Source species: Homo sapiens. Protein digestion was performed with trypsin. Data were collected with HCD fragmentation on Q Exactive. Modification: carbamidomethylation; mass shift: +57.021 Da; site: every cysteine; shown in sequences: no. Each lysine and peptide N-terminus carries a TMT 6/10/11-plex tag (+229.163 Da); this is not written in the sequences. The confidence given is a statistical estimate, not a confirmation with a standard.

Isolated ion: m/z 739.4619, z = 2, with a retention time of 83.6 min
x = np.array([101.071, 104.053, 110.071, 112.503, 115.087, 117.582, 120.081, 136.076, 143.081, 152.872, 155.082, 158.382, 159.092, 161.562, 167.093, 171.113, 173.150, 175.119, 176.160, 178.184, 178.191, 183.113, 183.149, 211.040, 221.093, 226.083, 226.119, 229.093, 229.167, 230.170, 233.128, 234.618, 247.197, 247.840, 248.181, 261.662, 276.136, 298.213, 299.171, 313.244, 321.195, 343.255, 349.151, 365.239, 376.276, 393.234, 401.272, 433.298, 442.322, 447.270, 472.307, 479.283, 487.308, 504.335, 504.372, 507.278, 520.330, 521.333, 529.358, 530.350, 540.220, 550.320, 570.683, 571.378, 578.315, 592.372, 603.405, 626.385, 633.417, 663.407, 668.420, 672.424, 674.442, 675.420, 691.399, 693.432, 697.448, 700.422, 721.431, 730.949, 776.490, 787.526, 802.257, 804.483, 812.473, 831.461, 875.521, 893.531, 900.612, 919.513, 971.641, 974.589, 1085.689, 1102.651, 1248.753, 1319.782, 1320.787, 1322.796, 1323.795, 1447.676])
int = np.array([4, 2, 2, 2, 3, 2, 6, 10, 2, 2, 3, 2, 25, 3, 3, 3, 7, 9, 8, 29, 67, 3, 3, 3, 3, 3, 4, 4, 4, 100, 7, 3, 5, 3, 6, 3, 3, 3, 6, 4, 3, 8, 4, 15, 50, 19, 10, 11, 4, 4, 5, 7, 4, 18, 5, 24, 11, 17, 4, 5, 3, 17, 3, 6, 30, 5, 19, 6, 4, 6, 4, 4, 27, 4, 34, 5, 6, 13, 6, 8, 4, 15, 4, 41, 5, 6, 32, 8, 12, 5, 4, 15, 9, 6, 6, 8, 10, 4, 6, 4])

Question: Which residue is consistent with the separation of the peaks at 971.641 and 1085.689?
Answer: A difference of 114.048 is observed; it matches asparagine (N), residue mass 114.043.

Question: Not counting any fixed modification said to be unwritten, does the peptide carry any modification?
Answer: No, there is none to report.

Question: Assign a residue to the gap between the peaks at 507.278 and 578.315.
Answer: A gap of 71.037 fits alanine (A), residue mass 71.037.

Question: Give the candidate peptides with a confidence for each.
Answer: YNALLAVQK, probability 99%

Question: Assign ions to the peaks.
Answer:
230.17 → intact tag
376.28 → y1
804.48 → b5
691.40 → b4
875.52 → b6
578.32 → b3
674.44 → y4
507.28 → b2
393.23 → b1
603.41 → y3
504.34 → y2
550.32 → a3
787.53 → y5
365.24 → a1
974.59 → b7
900.61 → y6
136.08 → Imm-Y
1085.69 → y8
730.95 → parent-NH3++
479.28 → a2
663.41 → a4
299.17 → NAL internal
1102.65 → b8
971.64 → y7
101.07 → Imm-Q
487.31 → y2-NH3
776.49 → a5
298.21 → ALL internal
171.11 → AV internal

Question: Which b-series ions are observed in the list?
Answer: b1, b2, b3, b4, b5, b6, b7 and b8.

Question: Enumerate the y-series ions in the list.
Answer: y1, y2, y3, y4, y5, y6, y7 and y8.

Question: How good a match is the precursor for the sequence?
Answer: The deviation from the calculated m/z of 739.4608 is +1.5 ppm.

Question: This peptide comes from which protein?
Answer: V-type proton ATPase subunit H (ATP6V1H, Q9UI12), residues 450 to 458.